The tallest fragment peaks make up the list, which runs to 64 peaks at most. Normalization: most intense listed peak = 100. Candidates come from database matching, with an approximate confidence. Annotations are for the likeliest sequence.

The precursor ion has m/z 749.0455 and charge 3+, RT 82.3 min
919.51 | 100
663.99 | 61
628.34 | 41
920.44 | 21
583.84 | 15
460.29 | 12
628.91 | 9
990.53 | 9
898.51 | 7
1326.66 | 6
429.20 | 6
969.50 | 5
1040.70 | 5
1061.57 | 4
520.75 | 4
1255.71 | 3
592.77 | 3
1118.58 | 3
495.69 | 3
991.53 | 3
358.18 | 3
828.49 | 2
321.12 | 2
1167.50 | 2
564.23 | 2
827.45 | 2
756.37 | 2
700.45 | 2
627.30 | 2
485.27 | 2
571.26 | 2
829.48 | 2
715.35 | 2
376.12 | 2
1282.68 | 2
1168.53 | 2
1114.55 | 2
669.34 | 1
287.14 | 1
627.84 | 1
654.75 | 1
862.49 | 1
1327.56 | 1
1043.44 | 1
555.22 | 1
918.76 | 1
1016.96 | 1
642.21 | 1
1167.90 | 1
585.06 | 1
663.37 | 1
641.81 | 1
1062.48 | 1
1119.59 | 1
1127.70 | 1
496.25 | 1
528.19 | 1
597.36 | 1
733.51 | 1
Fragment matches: y3 +SSK 321.12; y9 919.51; y9^2 460.29; y10 +A 990.53; y10^2 495.69; y11 +A 1061.57; y12 +G 1118.58; b9 898.51; b10 +A 969.50; b11 +A 1040.70; b11^2 520.75; b13^2 +SG 592.77; b14 +A 1255.71; b14^2 628.34; b15 +A 1326.66; b15^2 663.99; b13-18^2 583.84; y9 iso1 920.44; y10 iso1 991.53; y11 iso1 1062.48; y12 iso1 1119.59; b15 iso1 1327.56
Leading candidate: IVAEDVEAAAASGAAPAPAYVSSK 0.99
PTMs: none | Explained intensity: 82% | Protein: Dihydrolipoamide acetyltransferase component of pyruvate dehydrogenase complex (AB1Y20_011740, A0AB34II98) | Species: Prymnesium parvum | Precursor neutral mass: 2244.115 Da | Residues the ladder does not order: I1-A9, P16-V21, S22-K24

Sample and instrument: Sample source (organism): Prymnesium parvum. Protease used: trypsin. Fragmentation was carried out by CID, with Orbitrap Fusion as the instrument. Fragment masses are of low resolution, good to about 0.5 m/z.